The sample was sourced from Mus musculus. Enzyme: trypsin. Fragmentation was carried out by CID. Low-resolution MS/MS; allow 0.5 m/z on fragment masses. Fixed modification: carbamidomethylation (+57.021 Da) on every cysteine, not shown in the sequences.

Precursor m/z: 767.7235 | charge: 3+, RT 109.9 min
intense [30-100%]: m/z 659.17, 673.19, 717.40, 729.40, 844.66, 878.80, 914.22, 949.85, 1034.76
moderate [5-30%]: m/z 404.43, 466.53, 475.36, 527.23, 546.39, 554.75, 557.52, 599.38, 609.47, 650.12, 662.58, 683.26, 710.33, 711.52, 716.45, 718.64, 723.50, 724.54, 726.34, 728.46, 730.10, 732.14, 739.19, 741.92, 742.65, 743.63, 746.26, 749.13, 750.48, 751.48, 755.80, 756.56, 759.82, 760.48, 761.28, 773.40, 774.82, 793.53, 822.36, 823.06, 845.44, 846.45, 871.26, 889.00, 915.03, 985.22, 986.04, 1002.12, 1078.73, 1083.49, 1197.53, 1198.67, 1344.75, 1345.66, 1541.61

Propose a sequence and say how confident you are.
(+42.01)-GDQALS(+79.97)FLKDFLAGGIAAAVSK
Confidence: secure

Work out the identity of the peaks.
* 404.43 = y4
* 475.36 = y5
* 527.23 = b5
* 546.39 = y6
* 599.38 = b10 2+
* 659.17 = y7
* 673.19 = b11 2+
* 716.45 = y8
* 729.40 = b12 2+
* 773.40 = y9
* 793.53 = b14 2+
* 822.36 = b15 2+
* 844.66 = y10
* 878.80 = b16 2+
* 914.22 = b17 2+
* 949.85 = b18 2+
* 985.22 = b19 2+
* 1034.76 = b20 2+
* 1197.53 = b10
* 1198.67 = b10 isotope
* 1344.75 = b11